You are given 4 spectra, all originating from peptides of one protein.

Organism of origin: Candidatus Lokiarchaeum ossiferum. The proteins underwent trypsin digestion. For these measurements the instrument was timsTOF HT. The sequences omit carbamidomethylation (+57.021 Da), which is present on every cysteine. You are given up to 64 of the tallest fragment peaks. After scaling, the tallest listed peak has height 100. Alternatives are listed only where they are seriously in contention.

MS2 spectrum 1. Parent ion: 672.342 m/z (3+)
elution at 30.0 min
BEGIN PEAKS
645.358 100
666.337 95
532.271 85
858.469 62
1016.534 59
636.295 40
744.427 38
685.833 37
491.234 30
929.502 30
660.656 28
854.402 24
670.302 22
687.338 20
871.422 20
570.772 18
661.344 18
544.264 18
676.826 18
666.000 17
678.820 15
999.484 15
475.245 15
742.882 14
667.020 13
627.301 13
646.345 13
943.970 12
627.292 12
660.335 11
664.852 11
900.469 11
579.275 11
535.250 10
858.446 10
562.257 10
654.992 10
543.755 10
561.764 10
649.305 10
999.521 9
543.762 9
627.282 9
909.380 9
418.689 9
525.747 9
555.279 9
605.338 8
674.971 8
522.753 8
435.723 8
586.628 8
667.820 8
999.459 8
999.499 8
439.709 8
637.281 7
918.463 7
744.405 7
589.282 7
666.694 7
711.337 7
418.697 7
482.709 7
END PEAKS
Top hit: QSLKDDPSQSANVLGEAQK (prob. 99%)
What each peak is:
mz,ion
475.245,y4+
491.234,b9-H2O++
532.271,y5+
535.250,b10-NH3++
543.755,b10++
555.279,b5-NH3+
570.772,b11-NH3++
579.275,b11++
627.292,b12-H2O++
636.295,b12++
645.358,y6+
664.852,y13++
666.337,precursor-H2O+++
670.302,b6-NH3+
676.826,b13-H2O++
685.833,b13++
687.338,b6+
744.427,y7+
854.402,b8-NH3+
858.469,y8+
871.422,b8+
900.469,y17++
929.502,y9+
943.970,y18++
999.484,b9+
999.521,y10-NH3+
1016.534,y10+

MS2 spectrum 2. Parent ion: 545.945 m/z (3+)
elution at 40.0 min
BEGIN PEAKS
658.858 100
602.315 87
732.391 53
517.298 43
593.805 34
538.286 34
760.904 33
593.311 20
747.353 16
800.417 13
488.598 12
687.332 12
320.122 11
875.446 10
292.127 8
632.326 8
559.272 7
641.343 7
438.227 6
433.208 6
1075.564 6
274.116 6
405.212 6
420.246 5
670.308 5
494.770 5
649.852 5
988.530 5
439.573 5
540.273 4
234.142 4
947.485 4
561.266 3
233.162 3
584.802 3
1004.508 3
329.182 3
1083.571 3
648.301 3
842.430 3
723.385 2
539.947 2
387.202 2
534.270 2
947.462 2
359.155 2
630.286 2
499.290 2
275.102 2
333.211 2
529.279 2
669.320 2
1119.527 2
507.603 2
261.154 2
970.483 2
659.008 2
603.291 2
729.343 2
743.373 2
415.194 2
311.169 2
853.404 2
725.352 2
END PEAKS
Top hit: N(deam)GFIQSLKDDPSVSK (prob. 99%)
What each peak is:
mz,ion
234.142,y2+
292.127,a3+
320.122,b3+
329.182,internal IQS
333.211,y3+
359.155,internal KDD
405.212,a4+
415.194,b4-H2O+
420.246,y4+
433.208,b4+
438.227,y8++
439.573,y12+++
488.598,y13+++
494.770,y9++
499.290,y5-H2O+
507.603,y14+++
517.298,y5+
529.279,y10-H2O++
538.286,y10++
539.947,precursor-H2O+++
540.273,precursor-NH3+++
561.266,b5+
593.311,y11-H2O++
593.805,y11-NH3++
602.315,y11++
630.286,b6-H2O+
632.326,y6+
648.301,b6+
649.852,y12-H2O++
658.858,y12++
723.385,y13-H2O++
729.343,y7-H2O+
732.391,y13++
743.373,b7-H2O+
747.353,y7+
760.904,y14++
875.446,y8+
988.530,y9+
1004.508,b9+
1075.564,y10+
1119.527,b10+

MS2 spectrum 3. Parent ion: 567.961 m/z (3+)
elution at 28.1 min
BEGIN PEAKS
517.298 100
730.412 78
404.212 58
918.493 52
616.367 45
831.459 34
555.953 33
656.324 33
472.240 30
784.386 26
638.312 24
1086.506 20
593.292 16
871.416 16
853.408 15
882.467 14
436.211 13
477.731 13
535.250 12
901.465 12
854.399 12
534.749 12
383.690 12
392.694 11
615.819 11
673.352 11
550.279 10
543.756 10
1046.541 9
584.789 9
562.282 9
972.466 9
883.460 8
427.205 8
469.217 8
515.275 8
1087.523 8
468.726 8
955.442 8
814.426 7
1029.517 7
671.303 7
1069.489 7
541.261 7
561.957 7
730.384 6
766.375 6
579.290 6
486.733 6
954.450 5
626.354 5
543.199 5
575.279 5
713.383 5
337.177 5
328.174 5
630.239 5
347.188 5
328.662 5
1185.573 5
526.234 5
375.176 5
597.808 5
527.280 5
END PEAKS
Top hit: LKDDPSQSTNVLGEAK (prob. 99%)
What each peak is:
mz,ion
328.662,b6++
347.188,y3+
383.690,b7-H2O++
392.694,b7++
404.212,y4+
427.205,b8-H2O++
436.211,b8++
472.240,b4+
477.731,b9-H2O++
486.733,b9++
517.298,y5+
534.749,b10-H2O++
535.250,b10-NH3++
543.756,b10++
561.957,precursor-H2O+++
562.282,precursor-NH3+++
593.292,b11++
615.819,y12++
616.367,y6+
638.312,b6-H2O+
656.324,b6+
713.383,y7-NH3+
730.412,y7+
766.375,b7-H2O+
784.386,b7+
814.426,y8-NH3+
831.459,y8+
853.408,b8-H2O+
854.399,b8-NH3+
871.416,b8+
901.465,y9-NH3+
918.493,y9+
954.450,b9-H2O+
955.442,b9-NH3+
972.466,b9+
1029.517,y10-NH3+
1046.541,y10+
1069.489,b10-NH3+
1086.506,b10+
1185.573,b11+

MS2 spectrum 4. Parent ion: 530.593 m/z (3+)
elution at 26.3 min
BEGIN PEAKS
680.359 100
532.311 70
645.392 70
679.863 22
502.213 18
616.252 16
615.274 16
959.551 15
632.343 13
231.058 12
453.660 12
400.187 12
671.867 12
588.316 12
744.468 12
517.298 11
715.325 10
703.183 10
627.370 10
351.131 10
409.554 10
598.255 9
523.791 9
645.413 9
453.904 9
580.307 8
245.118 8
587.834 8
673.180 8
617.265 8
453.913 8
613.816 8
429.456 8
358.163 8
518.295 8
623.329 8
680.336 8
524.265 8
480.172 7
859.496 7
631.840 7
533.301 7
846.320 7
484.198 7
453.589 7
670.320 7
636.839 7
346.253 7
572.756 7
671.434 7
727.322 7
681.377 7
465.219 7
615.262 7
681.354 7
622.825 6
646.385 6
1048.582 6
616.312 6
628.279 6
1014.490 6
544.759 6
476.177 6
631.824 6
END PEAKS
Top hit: DDPSQ(deam)STNVLGEAKK (prob. 90%); DDPSQSTN(deam)VLGEAKK (prob. 5%)
What each peak is under the best match:
mz,ion
231.058,b2+
502.213,internal PSQ(deam)ST
523.791,y10++
532.311,y5+
588.316,y11++
622.825,y12-H2O++
623.329,y12-NH3++
627.370,y6-H2O+
631.840,y12++
645.392,y6+
680.359,y13++
744.468,y7+
846.320,b8+
959.551,y9+

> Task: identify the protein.
Immunoglobulin G-binding protein A (spa, P38507, Staphylococcus aureus).

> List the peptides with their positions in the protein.
QSLKDDPSQSANVLGEAQK (66-84), LKDDPSQSTNVLGEAK (129-144), DDPSQSTNVLGEAKK (131-145), NGFIQSLKDDPSVSK (297-311).

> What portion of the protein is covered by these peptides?
Of 508 residues, they cover 51 (10%).